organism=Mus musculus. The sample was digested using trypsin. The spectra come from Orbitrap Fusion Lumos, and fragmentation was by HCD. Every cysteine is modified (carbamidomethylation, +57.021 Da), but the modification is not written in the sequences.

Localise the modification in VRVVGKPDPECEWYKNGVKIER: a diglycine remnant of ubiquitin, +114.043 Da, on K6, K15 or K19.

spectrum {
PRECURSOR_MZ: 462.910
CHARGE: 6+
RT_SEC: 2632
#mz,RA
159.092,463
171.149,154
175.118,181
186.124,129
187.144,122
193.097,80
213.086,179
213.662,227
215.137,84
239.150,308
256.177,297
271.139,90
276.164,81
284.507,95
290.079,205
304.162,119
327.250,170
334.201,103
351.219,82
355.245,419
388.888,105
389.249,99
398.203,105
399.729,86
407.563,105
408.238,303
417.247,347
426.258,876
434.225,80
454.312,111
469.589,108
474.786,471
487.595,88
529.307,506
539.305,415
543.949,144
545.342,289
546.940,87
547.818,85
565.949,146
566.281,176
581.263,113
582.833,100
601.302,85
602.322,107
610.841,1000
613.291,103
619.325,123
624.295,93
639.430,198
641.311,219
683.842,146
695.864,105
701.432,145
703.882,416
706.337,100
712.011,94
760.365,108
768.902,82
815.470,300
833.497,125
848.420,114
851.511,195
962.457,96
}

The site is K15, and the peptide is written VRVVGKPDPECEWYK[+114.0429]NGVKIER. Placement on K15 fits y6++ at 351.219, y4 at 545.342 and y6 at 701.432; placement on K19 does not. ion(s): b8++ at 426.258, y8++ at 529.307 and y9++ at 610.841 | fits: K15 | does not fit: K6.

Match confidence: almost certain
Fragment assignments: 175.118 (y1), 304.162 (y2), 417.247 (y3), 545.342 (y4), 701.432 (y6), 351.219 (y6++), 815.470 (y7), 408.238 (y7++), 529.307 (y8++), 610.841 (y9++), 407.563 (y9+++), 703.882 (y10++), 469.589 (y10+++), 848.420 (y12++), 565.949 (y12+++), 641.311 (y14+++), 712.011 (y16+++), 256.177 (b2), 355.245 (b3), 454.312 (b4), 639.430 (b6), 851.511 (b8), 426.258 (b8++), 284.507 (b8+++), 474.786 (b9++), 539.305 (b10++), 619.325 (b11++), 683.842 (b12++), 399.729 (y7-NH3++), 602.322 (y9-NH3++), 239.150 (b2-NH3), 833.497 (b8-H2O), 327.250 (a3), 186.124 (internal GK), 213.086 (internal PD), 271.139 (internal NGV), 290.079 (internal EC), 398.203 (internal GKPD), 159.092 (imm. W), 566.281 (y12+++ 13C)